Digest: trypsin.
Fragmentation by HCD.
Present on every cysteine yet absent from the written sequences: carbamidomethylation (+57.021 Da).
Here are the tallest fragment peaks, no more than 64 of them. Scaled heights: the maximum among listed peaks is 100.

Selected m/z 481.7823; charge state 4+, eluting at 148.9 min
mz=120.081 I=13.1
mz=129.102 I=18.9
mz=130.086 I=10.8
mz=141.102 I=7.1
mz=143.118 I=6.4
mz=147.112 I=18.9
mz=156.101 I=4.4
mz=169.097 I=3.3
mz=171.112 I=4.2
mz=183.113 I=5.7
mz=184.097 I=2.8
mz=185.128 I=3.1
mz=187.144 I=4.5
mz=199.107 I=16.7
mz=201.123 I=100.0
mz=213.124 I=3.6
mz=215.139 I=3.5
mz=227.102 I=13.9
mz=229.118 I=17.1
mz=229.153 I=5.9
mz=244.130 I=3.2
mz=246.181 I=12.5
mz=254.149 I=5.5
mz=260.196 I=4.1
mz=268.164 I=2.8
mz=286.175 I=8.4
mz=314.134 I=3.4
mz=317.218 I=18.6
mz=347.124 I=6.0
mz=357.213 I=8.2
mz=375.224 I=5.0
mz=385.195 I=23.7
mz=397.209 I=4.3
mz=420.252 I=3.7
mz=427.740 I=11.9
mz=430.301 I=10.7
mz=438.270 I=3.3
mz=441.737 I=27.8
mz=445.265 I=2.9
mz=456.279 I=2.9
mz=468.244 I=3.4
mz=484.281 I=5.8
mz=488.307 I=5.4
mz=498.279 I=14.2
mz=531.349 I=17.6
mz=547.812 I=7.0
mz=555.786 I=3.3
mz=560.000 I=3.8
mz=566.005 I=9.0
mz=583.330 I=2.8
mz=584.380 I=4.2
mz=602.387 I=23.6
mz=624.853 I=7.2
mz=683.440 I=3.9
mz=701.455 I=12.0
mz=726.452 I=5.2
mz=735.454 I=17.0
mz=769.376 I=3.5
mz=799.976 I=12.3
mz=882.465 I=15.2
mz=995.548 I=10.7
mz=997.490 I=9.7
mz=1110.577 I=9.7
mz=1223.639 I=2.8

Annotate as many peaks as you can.
147.112 = y1 +K, 246.181 = y2 +V, 317.218 = y3 +A, 430.301 = y4 +I, 531.349 = y5 +T, 602.387 = y6 +A, 701.455 = y7 +V, 735.454 = y14++, 799.976 = y15++ +E, 566.005 = y16+++ +P, 229.118 = b2 +DL, 882.465 = b8, 441.737 = b8++, 997.490 = b9 +D, 1110.577 = b10 +L, 555.786 = b10++, 129.102 = y1-H2O, 130.086 = y1-NH3, 229.153 = y2-NH3, 584.380 = y6-H2O, 683.440 = y7-H2O, 726.452 = y14-H2O++, 201.123 = a2, 143.118 = int(VA-CO), 171.112 = int(VA), 185.128 = int(AL), 187.144 = int(TI-CO), 199.107 = int(PE-CO), 215.139 = int(TI), 227.102 = int(PE), 268.164 = int(ATI-H2O), 286.175 = int(ATI), 314.134 = int(PES), 357.213 = int(ATIA)

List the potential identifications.
1. DLPESALRDLIVATIAVK (prob. 98%)

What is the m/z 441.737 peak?
Ion: b8++. m/z: 441.737. Corresponds to the first 8 residues (DLPESALR), charge 2+.

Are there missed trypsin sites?
1 left uncut: after R8.

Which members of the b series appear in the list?
b2, b8, b9 and b10.

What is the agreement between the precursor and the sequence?
Theoretical m/z = 481.7833, thus error = -2.1 ppm.